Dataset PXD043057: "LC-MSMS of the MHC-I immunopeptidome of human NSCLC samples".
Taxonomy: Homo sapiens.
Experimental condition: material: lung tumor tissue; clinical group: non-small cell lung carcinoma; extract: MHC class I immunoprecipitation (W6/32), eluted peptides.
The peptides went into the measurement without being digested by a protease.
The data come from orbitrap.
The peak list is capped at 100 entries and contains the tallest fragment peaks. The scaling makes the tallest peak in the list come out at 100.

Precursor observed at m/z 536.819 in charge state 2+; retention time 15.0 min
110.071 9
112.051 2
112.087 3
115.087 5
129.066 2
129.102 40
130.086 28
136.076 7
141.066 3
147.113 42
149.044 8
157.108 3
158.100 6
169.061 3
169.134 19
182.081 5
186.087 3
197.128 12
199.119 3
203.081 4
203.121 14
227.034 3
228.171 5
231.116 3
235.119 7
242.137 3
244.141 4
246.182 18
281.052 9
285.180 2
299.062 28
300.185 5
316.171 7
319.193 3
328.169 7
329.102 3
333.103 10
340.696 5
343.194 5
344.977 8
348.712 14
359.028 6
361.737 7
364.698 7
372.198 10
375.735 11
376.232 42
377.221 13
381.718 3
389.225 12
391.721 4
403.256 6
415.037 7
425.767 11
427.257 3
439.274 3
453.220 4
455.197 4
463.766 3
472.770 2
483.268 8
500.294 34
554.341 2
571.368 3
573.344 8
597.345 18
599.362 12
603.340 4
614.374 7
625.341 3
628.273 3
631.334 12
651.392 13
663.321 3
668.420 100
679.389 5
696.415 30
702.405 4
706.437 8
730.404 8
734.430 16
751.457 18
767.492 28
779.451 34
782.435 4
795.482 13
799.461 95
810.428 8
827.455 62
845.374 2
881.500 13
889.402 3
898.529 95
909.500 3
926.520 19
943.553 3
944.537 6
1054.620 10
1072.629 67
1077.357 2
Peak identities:
y_1+	147.11
y_2+	246.18
y_3+	377.22
y_5+	573.34
b_2+	244.14
b_3+	372.20
b_4+	500.29
b_5+	597.35
b_6+	696.42
b_6++	348.71
b_7+	827.46
b_8+	926.52
b_8++	463.77
y_1-H2O+	129.10
y_1-NH3+	130.09
y_2-H2O+	228.17
b_4-NH3+	483.27
b_4-NH3++	242.14
b_6-NH3+	679.39
b_7-NH3+	810.43
b_8-NH3+	909.50
a_6+	668.42
a_7+	799.46
a_8+	898.53
precursor+	1072.63
internal PVM	328.17
immonium R-NH3	112.09
Suggested sequence: RSQKPVMVK (very strong)
Mods: none
Formula: C46H85N15O12S
Intensity explained: 57%
Protein match: Large ribosomal subunit protein eL28 (RPL28, P46779)
Residues whose order the peaks leave open: R1-S2